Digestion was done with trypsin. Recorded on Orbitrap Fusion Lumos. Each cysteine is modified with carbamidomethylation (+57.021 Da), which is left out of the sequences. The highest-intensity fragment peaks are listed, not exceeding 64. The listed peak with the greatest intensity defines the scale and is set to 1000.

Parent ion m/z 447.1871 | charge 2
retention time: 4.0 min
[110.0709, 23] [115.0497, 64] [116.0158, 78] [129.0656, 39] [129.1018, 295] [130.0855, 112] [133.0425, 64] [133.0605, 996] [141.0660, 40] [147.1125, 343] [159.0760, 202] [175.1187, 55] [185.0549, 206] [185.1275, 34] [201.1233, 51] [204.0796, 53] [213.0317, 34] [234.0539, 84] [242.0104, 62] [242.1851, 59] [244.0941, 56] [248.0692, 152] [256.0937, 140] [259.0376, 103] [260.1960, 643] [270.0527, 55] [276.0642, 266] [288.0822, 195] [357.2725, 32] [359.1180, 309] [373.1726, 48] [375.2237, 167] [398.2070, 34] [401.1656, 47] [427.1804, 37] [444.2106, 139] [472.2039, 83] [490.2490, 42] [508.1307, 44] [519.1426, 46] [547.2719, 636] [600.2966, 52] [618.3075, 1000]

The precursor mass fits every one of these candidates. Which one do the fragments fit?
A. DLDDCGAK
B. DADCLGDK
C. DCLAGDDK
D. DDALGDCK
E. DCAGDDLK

Answer E: DCAGDDLK. Number of matched b and y ions: 1 for A, 1 for B, 3 for C, 2 for D and 7 for E.

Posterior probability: 0.99
Fragment matches: {"147.11": "y_1", "260.20": "y_2", "375.22": "y_3", "490.25": "y_4", "547.27": "y_5", "618.31": "y_6", "276.06": "b_2", "129.10": "y_1-18", "130.09": "y_1-17", "242.19": "y_2-18", "600.30": "y_6-18", "248.07": "a_2", "129.07": "internal AG", "244.09": "internal AGD", "288.08": "internal GDD", "359.12": "internal AGDD", "401.17": "internal GDDL", "133.04": "imm C(cam)"}